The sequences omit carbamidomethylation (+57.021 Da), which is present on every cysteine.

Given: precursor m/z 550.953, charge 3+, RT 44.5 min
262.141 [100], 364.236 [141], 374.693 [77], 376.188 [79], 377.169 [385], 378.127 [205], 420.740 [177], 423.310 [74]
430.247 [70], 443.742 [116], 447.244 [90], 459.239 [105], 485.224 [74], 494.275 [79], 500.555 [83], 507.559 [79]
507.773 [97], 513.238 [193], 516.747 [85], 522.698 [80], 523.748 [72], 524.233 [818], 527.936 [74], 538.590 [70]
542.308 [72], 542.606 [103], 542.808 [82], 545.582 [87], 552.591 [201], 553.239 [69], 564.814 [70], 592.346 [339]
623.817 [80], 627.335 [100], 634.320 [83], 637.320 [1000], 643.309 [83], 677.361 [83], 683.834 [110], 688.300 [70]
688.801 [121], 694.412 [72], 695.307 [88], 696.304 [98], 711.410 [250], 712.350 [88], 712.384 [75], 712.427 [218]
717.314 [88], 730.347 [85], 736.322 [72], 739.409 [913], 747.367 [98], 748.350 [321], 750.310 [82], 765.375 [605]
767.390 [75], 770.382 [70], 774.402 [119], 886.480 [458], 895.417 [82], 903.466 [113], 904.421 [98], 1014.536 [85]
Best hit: ILHIDFFQLFDDK (99%)
Monoisotopic mass: 1649.8453 Da
Matched intensity: 56%
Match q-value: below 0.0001
Measured neutral mass: 1649.837 Da
Residues whose order the peaks leave open: I1-H3, I4-D5, D12-K13
Assigned peaks:
m/z 262.141: y2
m/z 364.236: b3
m/z 376.188: int IDF
m/z 377.169: y3
m/z 378.127: int FDD
m/z 443.742: b7^2
m/z 507.773: b8^2
m/z 524.233: y4
m/z 592.346: b5
m/z 637.320: y5
m/z 739.409: b6
m/z 747.367: y6-H2O
m/z 748.350: y6-NH3
m/z 765.375: y6
m/z 886.480: b7
m/z 895.417: y7-NH3
m/z 1014.536: b8

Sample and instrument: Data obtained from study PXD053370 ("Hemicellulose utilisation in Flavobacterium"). The sample was obtained from Flavobacterium sp. F52. Digestion enzyme: trypsin. The experiment used Orbitrap Fusion as its mass spectrometer.